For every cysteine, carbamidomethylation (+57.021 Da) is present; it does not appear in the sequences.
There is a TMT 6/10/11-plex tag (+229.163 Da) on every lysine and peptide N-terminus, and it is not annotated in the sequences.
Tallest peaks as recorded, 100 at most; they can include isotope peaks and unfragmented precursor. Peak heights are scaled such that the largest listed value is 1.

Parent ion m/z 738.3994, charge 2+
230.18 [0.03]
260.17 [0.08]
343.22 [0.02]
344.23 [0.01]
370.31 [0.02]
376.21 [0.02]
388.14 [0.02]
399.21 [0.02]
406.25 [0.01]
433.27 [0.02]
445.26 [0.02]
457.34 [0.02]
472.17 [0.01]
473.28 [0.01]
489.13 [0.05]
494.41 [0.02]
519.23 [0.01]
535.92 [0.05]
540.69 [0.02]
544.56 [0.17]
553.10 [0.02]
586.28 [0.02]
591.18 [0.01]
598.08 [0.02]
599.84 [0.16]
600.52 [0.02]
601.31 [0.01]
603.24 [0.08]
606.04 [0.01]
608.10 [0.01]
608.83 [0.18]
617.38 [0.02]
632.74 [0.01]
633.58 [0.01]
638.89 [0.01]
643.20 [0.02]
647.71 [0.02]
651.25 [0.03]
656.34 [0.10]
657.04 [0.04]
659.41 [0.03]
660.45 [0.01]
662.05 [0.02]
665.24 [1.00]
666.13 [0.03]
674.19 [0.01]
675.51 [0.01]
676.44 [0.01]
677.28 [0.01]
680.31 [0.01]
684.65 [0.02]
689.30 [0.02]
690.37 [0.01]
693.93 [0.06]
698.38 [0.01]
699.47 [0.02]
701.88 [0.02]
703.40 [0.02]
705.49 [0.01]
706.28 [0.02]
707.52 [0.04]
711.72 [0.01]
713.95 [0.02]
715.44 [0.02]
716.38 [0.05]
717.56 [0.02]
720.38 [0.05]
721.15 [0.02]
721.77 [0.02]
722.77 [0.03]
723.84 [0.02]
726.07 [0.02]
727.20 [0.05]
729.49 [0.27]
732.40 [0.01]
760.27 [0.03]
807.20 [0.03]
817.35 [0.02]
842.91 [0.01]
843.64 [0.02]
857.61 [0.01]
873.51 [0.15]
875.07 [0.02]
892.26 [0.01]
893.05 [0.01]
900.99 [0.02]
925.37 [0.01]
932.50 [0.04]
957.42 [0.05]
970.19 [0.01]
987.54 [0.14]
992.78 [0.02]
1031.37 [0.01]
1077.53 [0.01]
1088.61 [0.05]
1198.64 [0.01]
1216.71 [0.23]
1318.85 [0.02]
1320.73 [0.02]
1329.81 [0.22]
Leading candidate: SQVDTLNTQIQ (99%)
PTMs: only the fixed ones | Theoretical neutral mass: 1474.7830 Da | Bond coverage: 9 of 10 | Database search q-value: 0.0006 | From protein: Niemann-Pick type protein 1B (PAPYR_1949, A0ABQ8UVJ2) | Protein positions: 74-84 | Taxon: Paratrimastix pyriformis
Labelled peaks: 729.49 (p-18(2+)); 1216.71 (b9); 1329.81 (b10); 873.51 (b6); 987.54 (b7); 260.17 (y2); 603.24 (y5); 1088.61 (b8); 716.38 (y6); 932.50 (y8); 659.41 (b4); 817.35 (y7); 445.26 (b2); 388.14 (y3); 717.56 (y6 13C); 660.45 (b4 13C)

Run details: The sample was prepared from Paratrimastix pyriformis. Sample conditions: material: cells; tmt channels: differential centrifugation subcellular fractions (LOPIT). Protease for the digest: trypsin. Instrument: Orbitrap Fusion, CID. Expect fragment mass errors of up to 0.5 m/z.